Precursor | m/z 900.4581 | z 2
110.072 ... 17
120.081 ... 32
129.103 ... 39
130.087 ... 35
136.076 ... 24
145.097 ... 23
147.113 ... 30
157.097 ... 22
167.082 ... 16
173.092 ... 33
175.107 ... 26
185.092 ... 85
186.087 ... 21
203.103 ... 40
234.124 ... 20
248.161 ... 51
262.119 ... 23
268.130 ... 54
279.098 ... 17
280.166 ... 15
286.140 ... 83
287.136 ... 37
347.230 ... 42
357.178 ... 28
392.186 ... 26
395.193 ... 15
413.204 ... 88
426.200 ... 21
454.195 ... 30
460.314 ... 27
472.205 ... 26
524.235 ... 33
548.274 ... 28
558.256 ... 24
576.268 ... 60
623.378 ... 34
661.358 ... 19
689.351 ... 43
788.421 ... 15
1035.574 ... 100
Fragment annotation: 147.113: y1 +K; 248.161: y2 +T; 347.230: y3 +V; 460.314: y4 +I; 623.378: y5 +Y; 1035.574: y9; 203.103: b2 +TT; 129.103: y1-H2O; 130.087: y1-NH3; 185.092: b2-H2O; 286.140: b3-H2O; 357.178: b4-H2O; 472.205: b5-NH3; 175.107: a2; 145.097: internal TA-CO; 173.092: internal TA; 186.087: internal AN; 234.124: internal NF-CO; 262.119: internal NF; 279.098: internal DY; 287.136: internal TAN; 413.204: internal PSLD; 576.268: internal PSLDY; 689.351: internal PSLDYI; 120.081: immonium F; 136.076: immonium Y
Best hit: TTTANFEPSLDYIVTK
Assignment confidence: 0.90
Modified residues: none; Molecular formula: C81H126N18O28; Mass error: +1.5 ppm; Explained intensity: 76%; Bond coverage: 7 of 15; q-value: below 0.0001; Taxon: Neurospora crassa; Measured neutral mass: 1798.902 Da

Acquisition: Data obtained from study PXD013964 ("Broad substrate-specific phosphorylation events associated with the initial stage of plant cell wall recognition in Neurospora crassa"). This one is from Neurospora crassa. Experimental condition: strain: FGSC 2489; genotype: wild type; medium: Vogel's salts, pre-grown on 2% sucrose; treatment: D-galacturonic acid + L-rhamnose; dose: 1 mM each; time: 2 minute. Peptides were produced with trypsin as the protease. The spectra were recorded on Q Exactive.